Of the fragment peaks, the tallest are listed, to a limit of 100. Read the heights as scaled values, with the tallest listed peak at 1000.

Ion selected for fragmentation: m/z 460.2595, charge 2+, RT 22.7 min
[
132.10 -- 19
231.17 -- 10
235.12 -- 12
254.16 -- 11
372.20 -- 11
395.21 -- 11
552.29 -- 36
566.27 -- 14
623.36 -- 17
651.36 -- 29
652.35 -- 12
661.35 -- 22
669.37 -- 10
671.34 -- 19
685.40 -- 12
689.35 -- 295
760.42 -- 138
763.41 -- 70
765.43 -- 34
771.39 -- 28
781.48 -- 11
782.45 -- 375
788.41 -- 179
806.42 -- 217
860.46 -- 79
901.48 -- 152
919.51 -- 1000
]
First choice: HPRSPNVL
Probability correct: 98%
Mods: none; Monoisotopic mass: 918.5035 Da; Precursor mass error: +1.0 ppm; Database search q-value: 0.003; Taxon: Homo sapiens; Measured neutral mass: 918.504 Da; Order not fixed by the main ion series: R3-N6
Labelled peaks: 132.10 = y1, 231.17 = y2, 235.12 = b2, 552.29 = internal PRSPN, 651.36 = internal PRSPNV, 661.35 = a6, 671.34 = b6-H2O, 685.40 = y6, 689.35 = b6, 760.42 = a7, 765.43 = y7-NH3, 771.39 = b7-NH3, 782.45 = y7, 788.41 = b7, 919.51 = p

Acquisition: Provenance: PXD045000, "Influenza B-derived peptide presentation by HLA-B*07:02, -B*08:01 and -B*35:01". Derived from Homo sapiens. Experimental condition: strain: C1R.B*07:02; material: B-lymphoblastoid cells; genotype: transfected with HLA-B*07:02; treatment: uninfected; extract: HLA class I peptides immunopurified with W6/32 antibody; fraction: pool 1. Sample preparation did not include digestion with a protease. Instrument for these spectra: Q Exactive.